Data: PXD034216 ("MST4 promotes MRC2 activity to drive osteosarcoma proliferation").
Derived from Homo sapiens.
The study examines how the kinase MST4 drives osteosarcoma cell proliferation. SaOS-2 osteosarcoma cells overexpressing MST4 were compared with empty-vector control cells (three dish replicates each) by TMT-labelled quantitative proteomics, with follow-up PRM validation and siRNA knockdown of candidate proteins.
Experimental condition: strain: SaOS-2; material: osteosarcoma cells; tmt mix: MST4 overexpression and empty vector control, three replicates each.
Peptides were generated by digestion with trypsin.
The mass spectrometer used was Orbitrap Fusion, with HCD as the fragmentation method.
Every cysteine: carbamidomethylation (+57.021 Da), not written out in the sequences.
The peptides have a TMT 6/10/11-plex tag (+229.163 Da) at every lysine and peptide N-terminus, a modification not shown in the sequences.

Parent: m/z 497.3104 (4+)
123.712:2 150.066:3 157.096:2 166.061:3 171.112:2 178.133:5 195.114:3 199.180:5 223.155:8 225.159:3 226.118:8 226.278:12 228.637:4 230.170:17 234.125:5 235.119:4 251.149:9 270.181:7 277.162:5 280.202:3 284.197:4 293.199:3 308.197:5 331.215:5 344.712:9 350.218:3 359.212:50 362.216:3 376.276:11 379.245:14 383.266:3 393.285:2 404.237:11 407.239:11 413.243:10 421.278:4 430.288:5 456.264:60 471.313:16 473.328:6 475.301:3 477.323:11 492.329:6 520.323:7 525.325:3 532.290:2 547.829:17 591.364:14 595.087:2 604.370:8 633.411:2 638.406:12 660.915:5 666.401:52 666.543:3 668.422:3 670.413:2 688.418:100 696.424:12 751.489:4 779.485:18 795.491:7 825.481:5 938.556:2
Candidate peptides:
- EPPLLLGVLHPNTK (0.99)
Modifications: only the fixed ones
Molecular formula: C87[13C]8H158N20[15N]2O23
Calculated monoisotopic mass: 1985.2079 Da
Precursor mass error: +2.3 ppm
Matched intensity: 76%
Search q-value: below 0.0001
Protein's organism: Homo sapiens
Order not shown by the fragments: P3-L4, G7-V8
Labelled peaks:
376.276  y1
477.323  y2
591.364  y3
688.418  y4
344.712  y4²⁺
825.481  y5
413.243  y5²⁺
938.556  y6
547.829  y8²⁺
604.370  y9²⁺
660.915  y10²⁺
359.212  b1
456.264  b2
666.401  b4
779.485  b5
670.413  y4-H2O
404.237  y5-H2O²⁺
331.215  a1
525.325  a3
638.406  a4
751.489  a5
157.096  GV internal
171.112  LG internal
195.114  PP internal
223.155  LH-CO internal
235.119  HP internal
251.149  LH internal
270.181  LGV internal
284.197  LLG internal
308.197  PPL internal
350.218  VLH internal
383.266  LLGV internal
407.239  GVLH internal
421.278  PPLL internal
230.170  cleaved tag